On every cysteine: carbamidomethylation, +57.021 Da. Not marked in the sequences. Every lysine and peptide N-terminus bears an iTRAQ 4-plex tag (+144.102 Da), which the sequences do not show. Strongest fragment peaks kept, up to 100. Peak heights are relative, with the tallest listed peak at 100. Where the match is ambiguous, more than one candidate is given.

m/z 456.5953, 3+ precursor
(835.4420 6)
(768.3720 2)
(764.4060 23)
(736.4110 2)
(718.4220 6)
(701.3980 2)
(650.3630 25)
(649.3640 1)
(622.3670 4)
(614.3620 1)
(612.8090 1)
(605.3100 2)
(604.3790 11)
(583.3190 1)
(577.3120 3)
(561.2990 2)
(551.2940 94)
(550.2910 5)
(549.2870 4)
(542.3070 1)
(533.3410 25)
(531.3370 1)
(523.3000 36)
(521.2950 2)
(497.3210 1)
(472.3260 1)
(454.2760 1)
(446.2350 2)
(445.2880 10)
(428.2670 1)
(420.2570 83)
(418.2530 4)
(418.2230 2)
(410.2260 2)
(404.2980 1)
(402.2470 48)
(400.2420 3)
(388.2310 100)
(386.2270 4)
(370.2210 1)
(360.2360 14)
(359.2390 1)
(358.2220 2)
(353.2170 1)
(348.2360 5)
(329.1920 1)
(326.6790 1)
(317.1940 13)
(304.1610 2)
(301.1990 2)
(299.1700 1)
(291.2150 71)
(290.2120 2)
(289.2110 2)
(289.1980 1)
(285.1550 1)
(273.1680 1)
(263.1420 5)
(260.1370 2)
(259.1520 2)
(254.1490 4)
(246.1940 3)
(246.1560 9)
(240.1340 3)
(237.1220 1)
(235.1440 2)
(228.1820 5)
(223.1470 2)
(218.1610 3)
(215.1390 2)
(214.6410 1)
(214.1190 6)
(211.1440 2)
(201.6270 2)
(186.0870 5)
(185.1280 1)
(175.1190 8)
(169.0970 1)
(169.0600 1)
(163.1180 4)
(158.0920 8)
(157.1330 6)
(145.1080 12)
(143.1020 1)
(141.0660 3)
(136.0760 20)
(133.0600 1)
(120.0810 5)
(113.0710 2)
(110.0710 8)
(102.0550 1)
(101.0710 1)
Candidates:
#1 TAAYVNAIEK | 99%
PTMs: only the fixed ones; Elemental formula: C56[13C]6H102N14[15N]2O18; Precursor mass error: -4.3 ppm; Matched intensity: 81%; Bonds covered: 9 of 9; Source protein: Glutamate dehydrogenase 1, mitochondrial (Glud1, P26443); Protein positions: 536-545; Organism: Mus musculus; Neutral mass: 1366.764 Da; Order taken from the database: none
Peak identities:
  388.23 b3
  551.29 b4
  420.26 y2
  291.22 y1
  402.25 y2-H2O
  523.30 a4
  533.34 y3
  650.36 b5
  764.41 b6
  136.08 immonium Y
  360.24 a3
  317.19 b2
  145.11 tag ion
  604.38 y4
  246.16 b1
  158.09 internal NA-CO
  157.13 internal AI-CO
  214.12 internal VN
  835.44 b7
  718.42 y5
  186.09 internal NA
  622.37 a5
  218.16 a1
  400.24 y6-H2O++
  736.41 a6
  701.40 y5-NH3
  201.63 y2-H2O++
  289.20 a2
  102.06 immonium E
  370.22 b3-H2O
  299.17 internal NAI
  285.16 internal VNA
  185.13 internal AI

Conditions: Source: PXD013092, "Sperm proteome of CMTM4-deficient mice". The sample under study is from Mus musculus. Experimental condition: material: sperm; itraq mix: Cmtm4 knockout and wild type. The digesting enzyme was trypsin. Instrument for these spectra: Q Exactive.